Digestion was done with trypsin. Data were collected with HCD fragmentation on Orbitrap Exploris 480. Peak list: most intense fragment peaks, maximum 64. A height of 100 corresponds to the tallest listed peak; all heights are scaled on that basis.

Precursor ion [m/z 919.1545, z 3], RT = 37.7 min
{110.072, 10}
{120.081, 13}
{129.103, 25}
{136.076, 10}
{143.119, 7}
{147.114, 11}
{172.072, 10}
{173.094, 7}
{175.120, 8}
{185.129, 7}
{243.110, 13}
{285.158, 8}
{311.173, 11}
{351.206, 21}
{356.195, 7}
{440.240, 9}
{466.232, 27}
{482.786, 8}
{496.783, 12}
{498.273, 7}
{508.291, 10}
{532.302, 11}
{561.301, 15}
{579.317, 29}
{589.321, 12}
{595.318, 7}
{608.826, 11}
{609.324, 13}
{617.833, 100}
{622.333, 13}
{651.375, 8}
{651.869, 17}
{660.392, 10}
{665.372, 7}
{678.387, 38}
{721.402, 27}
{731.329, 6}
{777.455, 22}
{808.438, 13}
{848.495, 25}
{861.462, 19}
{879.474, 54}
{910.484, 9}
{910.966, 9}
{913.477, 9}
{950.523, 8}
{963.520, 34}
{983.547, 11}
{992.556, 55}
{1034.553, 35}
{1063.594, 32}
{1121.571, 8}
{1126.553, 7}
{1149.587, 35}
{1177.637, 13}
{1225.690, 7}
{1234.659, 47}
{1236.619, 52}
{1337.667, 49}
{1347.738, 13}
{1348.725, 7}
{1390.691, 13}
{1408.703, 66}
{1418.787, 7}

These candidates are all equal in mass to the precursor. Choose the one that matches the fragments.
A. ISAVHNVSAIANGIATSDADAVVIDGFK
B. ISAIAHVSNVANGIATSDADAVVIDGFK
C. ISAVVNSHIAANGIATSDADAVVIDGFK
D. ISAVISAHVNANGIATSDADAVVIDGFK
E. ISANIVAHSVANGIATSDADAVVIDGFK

A, sequence ISAVHNVSAIANGIATSDADAVVIDGFK. A count of matched b and y ions gives 29 for A, 23 for B, 24 for C, 23 for D and 23 for E.

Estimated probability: 99%
Peak annotations: b13++ 617.833 | y14 1408.703 | b10 992.556 | b9 879.474 | y12 1236.619 | y13 1337.667 | b13 1234.659 | y6 678.387 | y11 1149.587 | y10 1034.553 | y9 963.520 | b11 1063.594 | y5 579.317 | b7 721.402 | y4 466.232 | y8 848.495 | y1-H2O 129.103 | y7 777.455 | y3 351.206 | b9-H2O 861.462 | y5-H2O 561.301 | Imm-F 120.081 | b6 622.333 | b14 1347.738 | internal ANG 243.110 | y14-H2O 1390.691 | b13-NH3++ 609.324 | b8 808.438 | b12 1177.637 | b10++ 496.783 | b12++ 589.321 | b13-H2O++ 608.826 | y1 147.114 | b11++ 532.302 | internal NG 172.072 | b5 508.291 | Imm-H 110.072 | b9++ 440.240 | parent-NH3+++ 913.477 | internal NGI 285.158 | internal AI 185.129 | internal IANG 356.195 | internal AT 173.094 | b14-H2O++ 665.372 | b15 1418.787